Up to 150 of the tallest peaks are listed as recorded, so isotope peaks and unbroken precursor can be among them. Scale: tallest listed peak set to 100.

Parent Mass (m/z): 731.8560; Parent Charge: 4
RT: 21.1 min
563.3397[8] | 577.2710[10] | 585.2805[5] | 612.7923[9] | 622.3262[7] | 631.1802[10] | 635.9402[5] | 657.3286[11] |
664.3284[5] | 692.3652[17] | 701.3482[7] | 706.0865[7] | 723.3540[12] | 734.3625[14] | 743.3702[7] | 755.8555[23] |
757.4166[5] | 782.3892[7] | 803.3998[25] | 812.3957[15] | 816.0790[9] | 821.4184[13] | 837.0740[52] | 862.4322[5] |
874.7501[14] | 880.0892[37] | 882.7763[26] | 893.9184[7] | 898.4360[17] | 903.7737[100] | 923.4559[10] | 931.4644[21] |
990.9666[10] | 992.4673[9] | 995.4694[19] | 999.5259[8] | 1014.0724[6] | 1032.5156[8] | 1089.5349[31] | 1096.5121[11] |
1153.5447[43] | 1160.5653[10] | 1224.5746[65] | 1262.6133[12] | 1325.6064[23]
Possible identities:
1) SQAETGEIKGHYLNATAGTC[Propionamide]EEM[Oxidation]IKR [45%]
2) SQAETGEIKGHYLNATAGTC[Propionamide]EEM[Oxidation]LKR [45%]
These differ only by I and L, which have the same mass.
Neutral mass: 2923.395 Da
What each peak is (best match): y4 563.3397, y9++ 577.2710, y10++ 612.7923, y5 692.3652, y13++ 755.8555, y6-CH4SO 757.4166, y21+++ 803.3998, y14++ 812.3957, y6 821.4184, y22+++ 837.0740, y23+++ 880.0892, y15++ 893.9184, y24+++ 903.7737, y7-CH4SO 931.4644, y17++ 990.9666, y7 995.4694, y8-CH4SO 1032.5156, y9-CH4SO 1089.5349, y8 1096.5121, y9 1153.5447, y10 1224.5746, y11 1325.6064

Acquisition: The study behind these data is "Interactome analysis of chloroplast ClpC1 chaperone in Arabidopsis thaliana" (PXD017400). Sample organism: Arabidopsis thaliana. Conditions of this sample: material: rosette leaf, StrepTactin affinity eluate. The digesting enzyme was trypsin. The mass spectrometer used for acquisition was Q Exactive.